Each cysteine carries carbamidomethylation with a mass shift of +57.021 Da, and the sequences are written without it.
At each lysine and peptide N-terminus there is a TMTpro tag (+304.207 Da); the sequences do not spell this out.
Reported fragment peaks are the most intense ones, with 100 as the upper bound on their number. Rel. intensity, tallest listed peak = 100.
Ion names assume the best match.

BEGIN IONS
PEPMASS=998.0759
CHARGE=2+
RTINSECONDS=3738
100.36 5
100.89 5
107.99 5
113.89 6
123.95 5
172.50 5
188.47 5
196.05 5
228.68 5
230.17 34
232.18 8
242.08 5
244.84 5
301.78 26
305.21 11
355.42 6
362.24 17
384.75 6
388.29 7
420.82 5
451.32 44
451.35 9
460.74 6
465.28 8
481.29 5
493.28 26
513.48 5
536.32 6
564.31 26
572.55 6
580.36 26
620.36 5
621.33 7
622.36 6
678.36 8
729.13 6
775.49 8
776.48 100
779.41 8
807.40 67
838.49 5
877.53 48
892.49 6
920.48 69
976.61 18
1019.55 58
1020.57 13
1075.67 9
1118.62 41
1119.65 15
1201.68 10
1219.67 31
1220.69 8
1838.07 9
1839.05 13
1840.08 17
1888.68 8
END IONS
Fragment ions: 305.21: tag ion, 362.24: b1, 451.32: y1, 465.28: a2, 493.28: b2, 536.32: a3, 564.31: b3, 580.36: y2, 621.33: b4, 678.36: b5, 776.48: y4, 779.41: a6, 807.40: b6, 877.53: y5, 892.49: a7, 920.48: b7, 1019.55: b8, 1075.67: y7, 1118.62: b9, 1219.67: b10
Shortlist:
* GMAGGEIVVTPVEK (confidence 99%)
Calculated mass: 1994.1367 Da
Precursor mass error: +0.3 ppm
Share of listed intensity explained: 66%
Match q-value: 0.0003
Measured neutral mass: 1994.137 Da
Order not shown by the fragments: P11-V12

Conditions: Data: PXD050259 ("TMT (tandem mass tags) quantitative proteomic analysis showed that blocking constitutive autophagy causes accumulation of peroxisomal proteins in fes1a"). The material is from Arabidopsis thaliana. Sample details: material: seedlings; medium: MS solid medium. Protease used: trypsin. MS/MS on Q Exactive HF, fragmentation by HCD.